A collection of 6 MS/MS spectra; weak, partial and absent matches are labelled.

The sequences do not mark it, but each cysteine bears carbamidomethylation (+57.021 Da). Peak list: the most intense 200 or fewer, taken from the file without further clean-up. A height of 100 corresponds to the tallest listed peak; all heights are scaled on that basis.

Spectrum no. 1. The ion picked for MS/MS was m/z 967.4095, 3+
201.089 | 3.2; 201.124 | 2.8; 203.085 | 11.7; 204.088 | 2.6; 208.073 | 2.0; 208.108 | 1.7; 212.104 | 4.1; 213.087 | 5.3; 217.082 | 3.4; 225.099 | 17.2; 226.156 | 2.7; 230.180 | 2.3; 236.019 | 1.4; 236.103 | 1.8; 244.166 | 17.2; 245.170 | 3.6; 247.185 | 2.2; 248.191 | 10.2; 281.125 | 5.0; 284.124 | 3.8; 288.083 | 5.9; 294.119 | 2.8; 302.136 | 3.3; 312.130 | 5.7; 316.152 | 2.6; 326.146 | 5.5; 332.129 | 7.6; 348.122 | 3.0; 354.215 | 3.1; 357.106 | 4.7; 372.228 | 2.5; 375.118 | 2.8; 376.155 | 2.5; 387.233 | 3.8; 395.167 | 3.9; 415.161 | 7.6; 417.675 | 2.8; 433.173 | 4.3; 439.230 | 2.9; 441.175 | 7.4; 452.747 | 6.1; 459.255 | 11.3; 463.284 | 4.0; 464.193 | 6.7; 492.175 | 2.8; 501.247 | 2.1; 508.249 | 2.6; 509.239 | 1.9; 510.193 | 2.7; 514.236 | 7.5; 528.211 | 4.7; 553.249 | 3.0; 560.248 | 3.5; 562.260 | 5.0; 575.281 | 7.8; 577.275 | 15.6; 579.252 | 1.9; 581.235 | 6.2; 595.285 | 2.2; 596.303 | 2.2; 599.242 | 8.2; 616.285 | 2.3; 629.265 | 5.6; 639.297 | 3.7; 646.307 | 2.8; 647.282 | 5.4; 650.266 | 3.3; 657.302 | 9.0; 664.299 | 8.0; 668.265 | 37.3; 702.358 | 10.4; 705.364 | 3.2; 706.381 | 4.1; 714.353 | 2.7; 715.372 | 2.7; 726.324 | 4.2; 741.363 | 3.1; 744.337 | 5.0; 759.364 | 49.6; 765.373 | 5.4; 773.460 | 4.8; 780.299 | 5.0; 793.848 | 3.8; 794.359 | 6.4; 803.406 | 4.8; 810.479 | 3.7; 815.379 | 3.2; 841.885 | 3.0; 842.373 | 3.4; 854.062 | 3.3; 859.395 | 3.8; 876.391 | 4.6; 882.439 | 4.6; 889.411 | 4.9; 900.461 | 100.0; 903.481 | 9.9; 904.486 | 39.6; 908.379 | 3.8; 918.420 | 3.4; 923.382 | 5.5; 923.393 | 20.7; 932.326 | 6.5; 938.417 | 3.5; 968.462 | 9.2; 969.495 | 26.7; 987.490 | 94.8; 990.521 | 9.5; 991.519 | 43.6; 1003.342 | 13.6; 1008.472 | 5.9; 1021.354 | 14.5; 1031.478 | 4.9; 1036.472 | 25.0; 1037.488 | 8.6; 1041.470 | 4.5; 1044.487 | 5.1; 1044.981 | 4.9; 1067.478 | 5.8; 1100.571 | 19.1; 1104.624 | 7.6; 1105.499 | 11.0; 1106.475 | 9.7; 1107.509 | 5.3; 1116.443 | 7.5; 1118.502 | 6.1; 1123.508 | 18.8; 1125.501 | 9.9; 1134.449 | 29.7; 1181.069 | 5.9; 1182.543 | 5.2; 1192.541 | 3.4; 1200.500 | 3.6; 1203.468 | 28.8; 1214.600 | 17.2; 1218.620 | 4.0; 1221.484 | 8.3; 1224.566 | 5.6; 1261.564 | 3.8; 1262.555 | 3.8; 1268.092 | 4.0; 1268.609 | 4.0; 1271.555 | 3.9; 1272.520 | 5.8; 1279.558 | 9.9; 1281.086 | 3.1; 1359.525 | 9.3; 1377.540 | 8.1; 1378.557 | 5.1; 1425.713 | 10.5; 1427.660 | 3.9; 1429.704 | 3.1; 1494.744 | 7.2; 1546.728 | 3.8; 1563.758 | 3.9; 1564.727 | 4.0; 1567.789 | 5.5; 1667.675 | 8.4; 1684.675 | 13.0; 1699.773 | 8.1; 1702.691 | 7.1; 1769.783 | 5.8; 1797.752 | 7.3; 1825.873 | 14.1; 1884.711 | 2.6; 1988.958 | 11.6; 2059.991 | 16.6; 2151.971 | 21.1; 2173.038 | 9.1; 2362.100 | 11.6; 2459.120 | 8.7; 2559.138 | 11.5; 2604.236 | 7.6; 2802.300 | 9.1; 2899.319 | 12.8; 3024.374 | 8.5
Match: SHSESAS[Phospho]PSALSSS[Phospho]PNNLSPTGWSQPK - good
Elemental formula: C115H180N34O50P2
Calculated monoisotopic mass: 2899.2063 Da
Cleavages seen: 19 of 26
Taxon: Homo sapiens
Order not fixed by the main ion series: S1-H2, S7-A10, S13-S14, P15-N16, G22-W23
Peak annotations:
244.166 → y2
372.228 → y3
459.255 → y4
702.358 → y6
803.406 → y7
900.461 → y8
987.490 → y9
1100.571 → y10
1214.600 → y11
1425.713 → y13
225.099 → b2
312.130 → b3
441.175 → b4
528.211 → b5
599.242 → b6
1021.354 → b10
1134.449 → b11
1221.484 → b12
1377.540 → b26 2+
226.156 → y2-H2O
354.215 → y3-H2O
882.439 → y8-H2O
969.495 → y9-H2O
1494.744 → y14-H3PO4
2362.100 → y23-H3PO4
294.119 → b3-H2O
510.193 → b5-H2O
581.235 → b6-H2O
668.265 → b7-H3PO4
932.326 → b9-H2O
923.382 → b10-H3PO4
1003.342 → b10-H2O
1036.472 → b11-H3PO4
1116.443 → b11-H2O
1123.508 → b12-H3PO4
1203.468 → b12-H2O
562.260 → b12-H3PO4 2+
1702.691 → b17-H3PO4
908.379 → b18-H3PO4 2+
201.124 → int(LS)
212.104 → int(PN)
217.082 → int(SE)
326.146 → int(PNN)
439.230 → int(PNNL)
657.302 → int(PTGWSQ)
245.170 → y2 isotope

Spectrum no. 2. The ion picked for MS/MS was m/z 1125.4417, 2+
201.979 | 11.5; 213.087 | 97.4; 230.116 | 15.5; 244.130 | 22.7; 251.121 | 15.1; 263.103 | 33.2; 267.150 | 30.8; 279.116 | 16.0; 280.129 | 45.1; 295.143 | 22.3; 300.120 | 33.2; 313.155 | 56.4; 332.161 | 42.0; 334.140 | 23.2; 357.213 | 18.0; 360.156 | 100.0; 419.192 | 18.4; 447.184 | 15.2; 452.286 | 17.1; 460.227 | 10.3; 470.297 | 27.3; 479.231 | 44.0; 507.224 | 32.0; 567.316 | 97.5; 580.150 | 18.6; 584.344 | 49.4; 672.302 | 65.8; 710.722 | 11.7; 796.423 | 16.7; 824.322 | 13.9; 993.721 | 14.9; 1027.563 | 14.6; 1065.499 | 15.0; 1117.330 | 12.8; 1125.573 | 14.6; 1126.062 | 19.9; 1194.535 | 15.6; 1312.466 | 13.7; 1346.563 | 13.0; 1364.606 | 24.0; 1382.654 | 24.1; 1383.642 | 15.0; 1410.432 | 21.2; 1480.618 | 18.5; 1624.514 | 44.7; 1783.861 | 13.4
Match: KDILNPDS[Phospho]SMETS[Phospho]PDFFF - speculative / KDILNPDSS[Phospho]METS[Phospho]PDFFF - speculative / KDILNPDS[Phospho]SMET[Phospho]SPDFFF - speculative / KDILNPDSSMET[Phospho]S[Phospho]PDFFF - speculative
The peaks do not settle the modification site.
Peak annotations, assuming the first:
313.155 → y2
460.227 → y3
672.302 → y5
244.130 → b2
357.213 → b3
470.297 → b4
584.344 → b5
796.423 → b7
295.143 → y2-H2O
452.286 → b4-H2O
567.316 → b5-NH3
1480.618 → b13-H3PO4
360.156 → int(PDF)
507.224 → int(PDFF)

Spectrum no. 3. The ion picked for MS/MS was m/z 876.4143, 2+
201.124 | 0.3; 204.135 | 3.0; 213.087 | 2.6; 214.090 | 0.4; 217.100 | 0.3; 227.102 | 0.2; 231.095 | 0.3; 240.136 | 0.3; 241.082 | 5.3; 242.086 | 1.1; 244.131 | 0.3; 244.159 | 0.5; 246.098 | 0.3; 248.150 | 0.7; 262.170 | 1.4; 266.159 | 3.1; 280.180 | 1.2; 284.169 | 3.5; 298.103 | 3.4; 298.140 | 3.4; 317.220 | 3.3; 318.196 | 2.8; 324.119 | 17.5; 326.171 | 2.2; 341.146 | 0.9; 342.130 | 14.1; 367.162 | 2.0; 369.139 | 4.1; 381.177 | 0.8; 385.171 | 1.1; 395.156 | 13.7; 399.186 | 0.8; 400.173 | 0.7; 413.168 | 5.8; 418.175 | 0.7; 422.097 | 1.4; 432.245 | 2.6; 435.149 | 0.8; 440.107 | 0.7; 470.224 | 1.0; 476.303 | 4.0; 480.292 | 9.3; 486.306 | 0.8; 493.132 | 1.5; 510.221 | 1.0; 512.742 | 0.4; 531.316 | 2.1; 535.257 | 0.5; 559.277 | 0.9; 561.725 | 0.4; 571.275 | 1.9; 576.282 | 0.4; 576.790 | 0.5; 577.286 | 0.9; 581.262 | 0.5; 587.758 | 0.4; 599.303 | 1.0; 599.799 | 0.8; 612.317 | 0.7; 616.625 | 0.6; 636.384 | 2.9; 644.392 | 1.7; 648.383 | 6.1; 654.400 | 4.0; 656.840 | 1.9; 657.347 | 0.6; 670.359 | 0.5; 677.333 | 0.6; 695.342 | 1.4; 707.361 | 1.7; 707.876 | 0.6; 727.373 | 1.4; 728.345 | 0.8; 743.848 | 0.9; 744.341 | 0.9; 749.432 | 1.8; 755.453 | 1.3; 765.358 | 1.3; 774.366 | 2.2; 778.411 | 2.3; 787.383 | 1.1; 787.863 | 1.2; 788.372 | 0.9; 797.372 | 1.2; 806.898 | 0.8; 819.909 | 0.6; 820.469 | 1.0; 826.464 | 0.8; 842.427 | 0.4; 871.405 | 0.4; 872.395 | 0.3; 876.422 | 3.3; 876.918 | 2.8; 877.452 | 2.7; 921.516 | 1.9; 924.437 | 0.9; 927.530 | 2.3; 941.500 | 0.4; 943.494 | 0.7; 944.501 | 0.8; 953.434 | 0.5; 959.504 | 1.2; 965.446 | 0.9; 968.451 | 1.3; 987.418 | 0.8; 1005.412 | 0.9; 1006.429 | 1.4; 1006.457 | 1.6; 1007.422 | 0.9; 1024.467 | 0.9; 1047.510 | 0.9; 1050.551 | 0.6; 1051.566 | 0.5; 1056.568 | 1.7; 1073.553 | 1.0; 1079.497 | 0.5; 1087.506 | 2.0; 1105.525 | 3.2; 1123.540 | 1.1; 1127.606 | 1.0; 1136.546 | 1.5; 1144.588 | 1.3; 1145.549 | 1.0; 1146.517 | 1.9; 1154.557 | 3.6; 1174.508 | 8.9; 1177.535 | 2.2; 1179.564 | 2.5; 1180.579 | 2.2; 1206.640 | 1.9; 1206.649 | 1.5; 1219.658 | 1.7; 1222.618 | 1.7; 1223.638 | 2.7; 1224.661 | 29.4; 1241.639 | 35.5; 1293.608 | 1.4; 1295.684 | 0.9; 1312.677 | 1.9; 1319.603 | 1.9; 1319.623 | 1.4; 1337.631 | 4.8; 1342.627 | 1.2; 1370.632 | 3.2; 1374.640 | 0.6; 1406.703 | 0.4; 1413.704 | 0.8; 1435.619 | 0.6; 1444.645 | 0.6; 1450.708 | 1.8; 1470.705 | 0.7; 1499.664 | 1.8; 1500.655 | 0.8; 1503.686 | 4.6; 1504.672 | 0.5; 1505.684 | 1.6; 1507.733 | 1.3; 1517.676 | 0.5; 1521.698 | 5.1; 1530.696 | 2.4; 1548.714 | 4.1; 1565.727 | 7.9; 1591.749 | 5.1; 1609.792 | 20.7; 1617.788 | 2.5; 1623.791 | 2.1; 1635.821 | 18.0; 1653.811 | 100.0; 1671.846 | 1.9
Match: VTS[Phospho]RGPDEEAVVDLGK - fair / VT[Phospho]SRGPDEEAVVDLGK - speculative
The peaks do not settle the modification site.
Taxon: Homo sapiens
Peak annotations, assuming the first:
204.135 → y2
317.220 → y3
432.245 → y4
531.316 → y5
959.504 → y9
201.124 → b2
561.725 → b10 2+
1435.619 → b13
1548.714 → b14
941.500 → y9-H2O
1154.557 → y11-NH3
577.286 → y11-H2O 2+
727.373 → y14-H3PO4 2+
695.342 → b7-H3PO4
953.434 → b9-H3PO4
1024.467 → b10-H3PO4
512.742 → b10-H3PO4 2+
1123.540 → b11-H3PO4
1222.618 → b12-H3PO4
1337.631 → b13-H3PO4
1450.708 → b14-H3PO4
1530.696 → b14-H2O
1507.733 → b15-H3PO4
876.422 → precursor 2+
876.918 → precursor 2+ isotope

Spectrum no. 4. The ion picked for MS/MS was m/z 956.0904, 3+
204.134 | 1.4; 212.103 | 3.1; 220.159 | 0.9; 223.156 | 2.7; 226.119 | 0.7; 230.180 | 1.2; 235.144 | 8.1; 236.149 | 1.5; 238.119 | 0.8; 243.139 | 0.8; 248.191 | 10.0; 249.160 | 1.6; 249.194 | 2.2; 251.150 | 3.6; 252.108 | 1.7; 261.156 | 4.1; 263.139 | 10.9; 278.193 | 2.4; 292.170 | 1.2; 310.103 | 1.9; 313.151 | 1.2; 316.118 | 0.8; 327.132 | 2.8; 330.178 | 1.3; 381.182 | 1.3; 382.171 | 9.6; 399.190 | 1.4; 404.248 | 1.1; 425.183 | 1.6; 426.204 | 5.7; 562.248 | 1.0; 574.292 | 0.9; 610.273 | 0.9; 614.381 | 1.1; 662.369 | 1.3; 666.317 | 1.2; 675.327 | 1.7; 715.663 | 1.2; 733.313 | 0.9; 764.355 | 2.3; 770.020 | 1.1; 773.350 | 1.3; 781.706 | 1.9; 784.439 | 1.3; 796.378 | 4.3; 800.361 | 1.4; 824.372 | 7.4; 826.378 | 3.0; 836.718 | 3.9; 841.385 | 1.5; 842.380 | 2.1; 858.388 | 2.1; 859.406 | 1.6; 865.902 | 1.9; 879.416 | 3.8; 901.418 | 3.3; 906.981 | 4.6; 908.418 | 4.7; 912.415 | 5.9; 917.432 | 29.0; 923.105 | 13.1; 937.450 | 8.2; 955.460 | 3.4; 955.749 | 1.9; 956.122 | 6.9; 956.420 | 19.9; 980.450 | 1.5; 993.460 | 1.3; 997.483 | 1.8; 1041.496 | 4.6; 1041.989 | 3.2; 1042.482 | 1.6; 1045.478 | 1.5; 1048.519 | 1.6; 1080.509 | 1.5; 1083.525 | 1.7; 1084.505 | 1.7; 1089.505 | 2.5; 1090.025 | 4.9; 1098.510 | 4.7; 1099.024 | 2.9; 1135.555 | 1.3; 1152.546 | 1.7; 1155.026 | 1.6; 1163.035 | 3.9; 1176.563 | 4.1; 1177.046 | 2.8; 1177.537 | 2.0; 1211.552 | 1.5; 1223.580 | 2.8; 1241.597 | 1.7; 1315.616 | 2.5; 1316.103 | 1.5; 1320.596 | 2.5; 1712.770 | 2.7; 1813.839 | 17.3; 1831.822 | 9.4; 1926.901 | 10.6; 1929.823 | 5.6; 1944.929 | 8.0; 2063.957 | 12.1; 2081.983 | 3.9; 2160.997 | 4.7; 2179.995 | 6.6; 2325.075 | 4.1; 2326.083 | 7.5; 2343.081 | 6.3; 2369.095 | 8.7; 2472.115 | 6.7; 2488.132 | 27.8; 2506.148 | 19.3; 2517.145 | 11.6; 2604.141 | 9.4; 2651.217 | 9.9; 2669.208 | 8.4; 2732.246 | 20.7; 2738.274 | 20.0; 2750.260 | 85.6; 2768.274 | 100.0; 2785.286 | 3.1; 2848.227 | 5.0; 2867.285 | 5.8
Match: VYYFNHITNASQWERPSGNSSS[Phospho]GGK - tentative / VYYFNHITNASQWERPSGNSS[Phospho]SGGK - speculative / VYYFNHITNASQWERPSGNS[Phospho]SSGGK - speculative / VYYFNHITNASQWERPS[Phospho]GNSSSGGK - speculative
The peaks do not settle the modification site.
Taxon: Homo sapiens
Peak annotations, assuming the first:
204.134 → y2
261.156 → y3
1929.823 → y18
2179.995 → y20
2604.141 → y23
263.139 → b2
426.204 → b3
824.372 → b6
937.450 → b7
1152.546 → b9
1223.580 → b10
1176.563 → b20 2+
330.178 → y4-H3PO4
859.406 → y10-H3PO4
773.350 → y15-H3PO4 2+
865.902 → y17-H3PO4 2+
1831.822 → y18-H3PO4
1944.929 → y19-H3PO4
2081.983 → y20-H3PO4
1041.496 → y20-H3PO4 2+
1098.510 → y21-H3PO4 2+
2343.081 → y22-H3PO4
2506.148 → y23-H3PO4
2669.208 → y24-H3PO4
1211.552 → b21-NH3 2+
235.144 → a2
796.378 → a6
425.183 → int(YFN)
236.149 → a2 isotope
1041.989 → y20-H3PO4 2+ isotope
1042.482 → y20-H3PO4 2+ 2nd isotope

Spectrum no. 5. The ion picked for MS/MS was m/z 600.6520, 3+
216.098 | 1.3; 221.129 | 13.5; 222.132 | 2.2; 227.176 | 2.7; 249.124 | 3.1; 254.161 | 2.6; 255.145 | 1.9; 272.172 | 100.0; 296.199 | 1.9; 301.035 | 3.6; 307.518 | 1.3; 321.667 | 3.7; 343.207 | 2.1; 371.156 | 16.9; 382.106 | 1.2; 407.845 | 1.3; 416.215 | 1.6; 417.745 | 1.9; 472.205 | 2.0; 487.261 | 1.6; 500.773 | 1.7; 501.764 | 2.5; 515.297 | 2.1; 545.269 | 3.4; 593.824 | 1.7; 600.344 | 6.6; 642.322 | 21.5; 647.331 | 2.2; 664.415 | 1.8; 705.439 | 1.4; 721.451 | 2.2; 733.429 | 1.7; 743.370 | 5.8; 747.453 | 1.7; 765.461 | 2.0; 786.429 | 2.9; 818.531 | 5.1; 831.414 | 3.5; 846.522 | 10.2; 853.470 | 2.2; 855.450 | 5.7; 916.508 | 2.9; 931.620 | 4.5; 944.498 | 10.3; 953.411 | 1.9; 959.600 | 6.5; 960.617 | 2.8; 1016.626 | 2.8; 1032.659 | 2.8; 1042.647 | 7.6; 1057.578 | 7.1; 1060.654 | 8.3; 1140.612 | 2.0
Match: LLS[Phospho]PRPSLLTPTGDPR - good
Elemental formula: C76H131N22O26P
Calculated monoisotopic mass: 1798.9342 Da
Cleavages seen: 8 of 15
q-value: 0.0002
Taxon: Homo sapiens
Order not fixed by the main ion series: S3-R5, P6-S7, T12-D14, P15-R16
Peak annotations:
272.172 → y2
545.269 → y5
642.322 → y6
321.667 → y6 2+
743.370 → y7
227.176 → b2
647.331 → b5
831.414 → b7
416.215 → b7 2+
944.498 → b8
1057.578 → b9
254.161 → y2-H2O
255.145 → y2-NH3
296.199 → b3-H3PO4
846.522 → b8-H3PO4
959.600 → b9-H3PO4
1060.654 → b10-H3PO4
1140.612 → b10-H2O
916.508 → a8
371.156 → int(PTGD)
664.415 → int(PRPSLL)

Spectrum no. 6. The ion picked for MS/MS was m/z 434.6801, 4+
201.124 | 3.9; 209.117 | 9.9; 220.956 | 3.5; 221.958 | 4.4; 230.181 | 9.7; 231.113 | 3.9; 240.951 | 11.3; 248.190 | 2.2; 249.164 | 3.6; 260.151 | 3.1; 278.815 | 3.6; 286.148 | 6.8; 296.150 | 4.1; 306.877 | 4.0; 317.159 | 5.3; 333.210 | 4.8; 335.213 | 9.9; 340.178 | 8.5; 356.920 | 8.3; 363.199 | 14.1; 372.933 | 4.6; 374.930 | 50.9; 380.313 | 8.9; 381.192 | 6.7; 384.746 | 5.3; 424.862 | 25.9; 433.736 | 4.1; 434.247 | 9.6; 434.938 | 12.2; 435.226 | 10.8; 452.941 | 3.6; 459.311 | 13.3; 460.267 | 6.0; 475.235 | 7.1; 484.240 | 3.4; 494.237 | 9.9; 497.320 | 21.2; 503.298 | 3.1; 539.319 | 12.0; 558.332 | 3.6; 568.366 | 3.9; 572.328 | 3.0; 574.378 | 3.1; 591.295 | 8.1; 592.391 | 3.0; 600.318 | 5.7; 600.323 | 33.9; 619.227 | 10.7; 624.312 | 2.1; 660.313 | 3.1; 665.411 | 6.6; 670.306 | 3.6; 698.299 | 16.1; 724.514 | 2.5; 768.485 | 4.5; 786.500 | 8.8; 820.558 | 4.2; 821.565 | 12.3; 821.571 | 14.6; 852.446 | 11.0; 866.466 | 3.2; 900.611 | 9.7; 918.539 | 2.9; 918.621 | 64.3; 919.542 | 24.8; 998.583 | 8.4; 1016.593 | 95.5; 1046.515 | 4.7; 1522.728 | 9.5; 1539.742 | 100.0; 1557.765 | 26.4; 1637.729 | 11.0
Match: RRHS[Phospho]HSHS[Phospho]PMSTR - tentative / RRHSHS[Phospho]HS[Phospho]PMSTR - speculative / RRHS[Phospho]HS[Phospho]HSPMSTR - speculative
The peaks do not settle the modification site.
Taxon: Homo sapiens
Peak annotations, assuming the first:
363.199 → y3
494.237 → y4
591.295 → y5
296.150 → y5 2+
660.313 → y6-H3PO4
260.151 → b4-H3PO4 2+

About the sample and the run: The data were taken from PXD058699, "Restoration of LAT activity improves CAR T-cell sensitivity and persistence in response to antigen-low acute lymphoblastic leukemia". Sampled organism(s): Homo sapiens. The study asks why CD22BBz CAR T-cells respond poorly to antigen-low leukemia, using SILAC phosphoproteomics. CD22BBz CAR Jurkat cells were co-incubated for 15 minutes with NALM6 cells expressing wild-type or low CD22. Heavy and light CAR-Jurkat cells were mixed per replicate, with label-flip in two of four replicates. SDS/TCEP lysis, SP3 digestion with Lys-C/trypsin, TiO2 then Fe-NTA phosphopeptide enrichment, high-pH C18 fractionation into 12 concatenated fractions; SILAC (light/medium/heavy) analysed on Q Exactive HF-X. The digest was prepared with trypsin. Recorded on Q Exactive HF-X. These are deconvoluted peaks, so an ion of higher charge, the precursor included, can appear at its 1+ m/z.